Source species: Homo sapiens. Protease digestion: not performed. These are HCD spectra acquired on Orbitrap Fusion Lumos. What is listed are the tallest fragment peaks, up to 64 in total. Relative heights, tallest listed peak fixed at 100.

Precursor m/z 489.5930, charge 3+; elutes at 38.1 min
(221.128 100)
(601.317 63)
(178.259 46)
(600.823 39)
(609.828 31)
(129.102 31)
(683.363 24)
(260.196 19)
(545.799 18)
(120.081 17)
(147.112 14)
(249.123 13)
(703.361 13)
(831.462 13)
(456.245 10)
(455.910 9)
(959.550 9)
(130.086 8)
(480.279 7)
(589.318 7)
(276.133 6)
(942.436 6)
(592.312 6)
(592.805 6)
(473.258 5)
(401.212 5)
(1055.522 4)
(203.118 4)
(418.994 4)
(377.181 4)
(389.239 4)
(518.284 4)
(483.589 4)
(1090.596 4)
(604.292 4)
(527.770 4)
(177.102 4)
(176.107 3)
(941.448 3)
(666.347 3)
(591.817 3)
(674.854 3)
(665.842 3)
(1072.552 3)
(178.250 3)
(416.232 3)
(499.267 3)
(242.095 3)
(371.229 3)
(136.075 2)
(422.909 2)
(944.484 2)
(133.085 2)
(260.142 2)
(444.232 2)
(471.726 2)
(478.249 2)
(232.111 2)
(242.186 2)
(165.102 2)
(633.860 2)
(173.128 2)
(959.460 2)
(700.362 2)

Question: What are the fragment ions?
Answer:
147.112,y1
260.196,y2
389.239,y3
518.284,y4
589.318,y5
703.361,y6
831.462,y7
416.232,y7²⁺
959.550,y8
480.279,y8²⁺
1090.596,y9
545.799,y9²⁺
609.828,y10²⁺
683.363,y11²⁺
455.910,y11³⁺
249.123,b2
377.181,b3
604.292,b10²⁺
129.102,y1-H2O
130.086,y1-NH3
242.186,y2-H2O
371.229,y3-H2O
600.823,y10-H2O²⁺
601.317,y10-NH3²⁺
674.854,y11-NH3²⁺
221.128,a2
483.589,parent-H2O³⁺
260.142,int MK
276.133,int FQ
120.081,immonium F
456.245,y11³⁺+i

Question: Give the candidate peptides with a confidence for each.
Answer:
1. TFQMKKNAEELK [99%]